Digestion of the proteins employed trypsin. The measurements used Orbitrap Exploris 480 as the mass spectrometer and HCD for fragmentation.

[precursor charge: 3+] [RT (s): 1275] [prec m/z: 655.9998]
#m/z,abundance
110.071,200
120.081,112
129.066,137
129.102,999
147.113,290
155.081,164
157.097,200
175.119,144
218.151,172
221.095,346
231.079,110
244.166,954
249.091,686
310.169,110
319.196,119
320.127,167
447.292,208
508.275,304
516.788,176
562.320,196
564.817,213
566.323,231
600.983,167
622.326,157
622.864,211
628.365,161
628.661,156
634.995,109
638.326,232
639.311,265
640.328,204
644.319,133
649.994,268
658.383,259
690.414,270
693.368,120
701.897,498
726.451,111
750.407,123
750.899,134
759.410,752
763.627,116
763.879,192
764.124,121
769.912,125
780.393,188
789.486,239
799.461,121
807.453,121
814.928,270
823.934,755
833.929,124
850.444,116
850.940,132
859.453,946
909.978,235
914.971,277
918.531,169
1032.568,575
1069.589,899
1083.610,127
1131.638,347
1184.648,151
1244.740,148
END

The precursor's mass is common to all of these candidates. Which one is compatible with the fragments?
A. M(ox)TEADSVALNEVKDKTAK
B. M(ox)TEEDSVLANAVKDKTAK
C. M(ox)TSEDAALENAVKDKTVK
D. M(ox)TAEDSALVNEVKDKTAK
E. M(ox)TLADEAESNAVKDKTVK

M(ox)TAEDSALVNEVKDKTAK, choice D.

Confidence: 99%
Assigned peaks:
129.102	y1-H2O
147.113	y1
218.151	y2
221.095	a2
231.079	b2-H2O
249.091	b2
319.196	y3
320.127	b3
447.292	y4
508.275	y9-NH3^2
516.788	y9^2
562.320	y5
566.323	y10^2
622.864	y11^2
649.994	precursor-H2O^3
658.383	y12^2
690.414	y6
701.897	y13^2
750.407	y14-H2O^2
750.899	y14-NH3^2
759.410	y14^2
789.486	y7
814.928	y15-H2O^2
823.934	y15^2
850.444	y16-H2O^2
850.940	y16-NH3^2
859.453	y16^2
909.978	y17^2
918.531	y8
1032.568	y9
1131.638	y10
Likely also present: KTGNILVEVDPK, 2+, precursor 656.88. Ions: y2 244.166, b7 726.451, y7 799.461, b10 1069.589, y10 1083.610, y11 1184.648